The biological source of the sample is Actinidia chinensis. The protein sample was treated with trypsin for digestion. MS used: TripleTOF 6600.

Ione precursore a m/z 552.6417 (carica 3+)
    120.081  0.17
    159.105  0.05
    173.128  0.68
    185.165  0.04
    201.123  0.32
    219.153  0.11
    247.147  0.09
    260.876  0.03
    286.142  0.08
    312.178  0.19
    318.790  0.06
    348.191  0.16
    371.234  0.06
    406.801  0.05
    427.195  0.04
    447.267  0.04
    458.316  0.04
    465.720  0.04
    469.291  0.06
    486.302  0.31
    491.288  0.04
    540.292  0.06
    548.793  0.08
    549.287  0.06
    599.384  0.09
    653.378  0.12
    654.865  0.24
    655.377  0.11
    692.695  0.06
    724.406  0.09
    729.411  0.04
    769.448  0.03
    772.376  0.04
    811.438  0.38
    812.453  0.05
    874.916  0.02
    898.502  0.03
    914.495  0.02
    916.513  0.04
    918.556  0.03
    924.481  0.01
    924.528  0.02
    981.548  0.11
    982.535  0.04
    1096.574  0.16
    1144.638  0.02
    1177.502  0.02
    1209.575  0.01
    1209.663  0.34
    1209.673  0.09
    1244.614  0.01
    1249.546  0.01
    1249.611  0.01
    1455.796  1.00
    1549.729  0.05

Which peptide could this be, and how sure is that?
- SLFVLDGISAILDHR (high, 99%)

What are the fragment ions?
imm. F (120.081), a2 (173.128), b2 (201.123), int(FV) (247.147), int(LDG) (286.142), y2 (312.178), b3 (348.191), b4 (447.267), y4 (540.292), y10(2+) (548.793), y5 (653.378), y12(2+) (654.865), y6 (724.406), y7 (811.438), b9-H2O (914.495), y8 (924.528), y9 (981.548), y10 (1096.574), y11 (1209.663), y13 (1455.796)

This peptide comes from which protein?
Histidine--tRNA ligase, cytoplasmic (CEY00_Acc12905, A0A2R6R0Q9), residues 128 to 142.

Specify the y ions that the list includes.
y2, y4, y5, y6, y7, y8, y9, y10, y11, y12 and y13.